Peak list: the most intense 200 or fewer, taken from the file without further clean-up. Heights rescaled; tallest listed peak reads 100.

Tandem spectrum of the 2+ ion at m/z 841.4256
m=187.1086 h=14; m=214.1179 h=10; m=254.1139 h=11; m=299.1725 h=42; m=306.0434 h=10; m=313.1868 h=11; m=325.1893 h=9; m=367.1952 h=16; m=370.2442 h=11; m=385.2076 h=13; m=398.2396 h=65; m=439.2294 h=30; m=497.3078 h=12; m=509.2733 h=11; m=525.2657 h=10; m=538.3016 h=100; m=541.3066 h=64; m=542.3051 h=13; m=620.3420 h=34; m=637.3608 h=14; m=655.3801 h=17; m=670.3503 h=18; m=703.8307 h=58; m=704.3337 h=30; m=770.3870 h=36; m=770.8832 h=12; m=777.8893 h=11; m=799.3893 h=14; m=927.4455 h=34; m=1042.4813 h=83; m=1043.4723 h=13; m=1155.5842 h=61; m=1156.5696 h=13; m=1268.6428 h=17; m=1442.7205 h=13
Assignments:
| m/z | ion |
|---|---|
| 187.1086 | y2 |
| 385.2076 | int PSSL |
| 509.2733 | b6-H2O |
| 541.3066 | y5 |
| 542.3051 | y5 isotope |
| 670.3503 | y6 |
| 770.3870 | y14++ |
| 770.8832 | y14++ isotope |
| 799.3893 | y7 |
| 927.4455 | y8 |
| 1042.4813 | y9 |
| 1155.5842 | y10 |
| 1268.6428 | y11 |
| 1442.7205 | y13 |
First choice: AAPSSLIDQEEPTRPA, 99%
Chemical formula: C71H116N20O27; Backbone bonds with an ion: 10 of 15; Organism: Brucella abortus; Neutral mass: 1680.837 Da; Termini: one end was not made by the enzyme

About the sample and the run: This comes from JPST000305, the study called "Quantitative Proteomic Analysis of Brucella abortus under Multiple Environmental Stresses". The sample was prepared from Brucella abortus. Experimental condition: strain: 104-M; material: cells. Digest: trypsin. The instrument used was Q Exactive.